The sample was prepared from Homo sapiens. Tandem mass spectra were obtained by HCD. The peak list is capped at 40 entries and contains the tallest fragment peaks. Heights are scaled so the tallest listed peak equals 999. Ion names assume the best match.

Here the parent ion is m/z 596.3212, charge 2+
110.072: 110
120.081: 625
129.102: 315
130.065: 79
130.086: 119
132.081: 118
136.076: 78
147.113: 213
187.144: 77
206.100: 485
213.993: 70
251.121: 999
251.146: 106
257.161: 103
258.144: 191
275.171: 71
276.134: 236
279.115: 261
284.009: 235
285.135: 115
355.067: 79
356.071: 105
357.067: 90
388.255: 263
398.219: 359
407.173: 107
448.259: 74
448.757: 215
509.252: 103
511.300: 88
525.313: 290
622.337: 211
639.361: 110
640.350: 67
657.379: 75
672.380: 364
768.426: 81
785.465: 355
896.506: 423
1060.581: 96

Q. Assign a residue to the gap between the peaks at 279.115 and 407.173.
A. The step is 128.058; glutamine (Q) has residue mass 128.059 and matches it.

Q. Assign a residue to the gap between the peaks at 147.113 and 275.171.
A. The difference is 128.058, which corresponds to glutamine (Q), residue mass 128.059.

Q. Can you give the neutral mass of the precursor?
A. Multiplying (m/z − 1.00728) by 2 gives a neutral mass of 1190.628 Da.

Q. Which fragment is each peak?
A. y1 +K (147.11); y2 +Q (275.17); y3 +L (388.26); y4 +H (525.31); y5 +F (672.38); y6 +L (785.47); y8 +FQ (1060.58); b2 +MF (279.12); b3 +Q (407.17); y1-H2O (129.10); y1-NH3 (130.09); y2-H2O (257.16); y2-NH3 (258.14); y7-NH3++ (448.76); a2 (251.12); internal FQ (276.13); internal FH (285.14); internal LFH (398.22); internal LFHL (511.30); Imm-H (110.07); Imm-F (120.08)

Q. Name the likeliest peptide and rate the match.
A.
1. MFQLFHLQK - 0.99